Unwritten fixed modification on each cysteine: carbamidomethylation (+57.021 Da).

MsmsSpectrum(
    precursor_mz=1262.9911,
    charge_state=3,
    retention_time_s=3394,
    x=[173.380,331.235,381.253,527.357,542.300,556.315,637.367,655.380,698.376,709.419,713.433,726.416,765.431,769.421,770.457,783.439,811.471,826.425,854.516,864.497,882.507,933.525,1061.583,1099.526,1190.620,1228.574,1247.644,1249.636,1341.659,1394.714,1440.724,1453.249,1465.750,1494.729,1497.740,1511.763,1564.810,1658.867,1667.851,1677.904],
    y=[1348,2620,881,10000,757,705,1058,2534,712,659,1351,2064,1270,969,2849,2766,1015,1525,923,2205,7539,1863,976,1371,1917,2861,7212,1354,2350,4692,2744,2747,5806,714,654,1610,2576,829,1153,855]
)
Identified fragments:
527.36: y5+
882.51: b11+
1247.64: y11+
1465.75: y13+
1394.71: y12+
770.46: y7+
783.44: b10+
1453.25: y27++
331.24: y3+
1564.81: y14+
655.38: b8+
864.50: b11-H2O+
726.42: b9+
1190.62: y10+
933.53: y8+
713.43: y6+
765.43: b10-H2O+
637.37: b8-H2O+
1061.58: y9+
854.52: a11+
381.25: int. PVAI
1677.90: y15+
556.32: b7+
Peptide matches:
1. IAATAAGVAGVPGTTEVLQSADEIVAFGEQYGWPVAIK, probable
Elemental formula: C172H268N42O54; Theoretical neutral mass: 3785.9516 Da; Mass error: -0.0 ppm; Intensity explained: 75%; Bond coverage: 17 of 37; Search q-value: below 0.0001; Source protein: biotin carboxylase (accA1, A0A0D8FYI1); Precursor neutral mass: 3785.951 Da; Stretches of unproven order: I1-G7, P12-E23, P34-V35, A36-K38

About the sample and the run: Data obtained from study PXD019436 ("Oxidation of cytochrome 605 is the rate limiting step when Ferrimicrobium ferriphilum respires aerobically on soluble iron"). Sample origin: Ferrimicrobium acidiphilum DSM 19497. Conditions of this sample: strain: DSM 19497; material: cells. Cleavage enzyme: trypsin. Instrument: Orbitrap Fusion (fragmentation by HCD).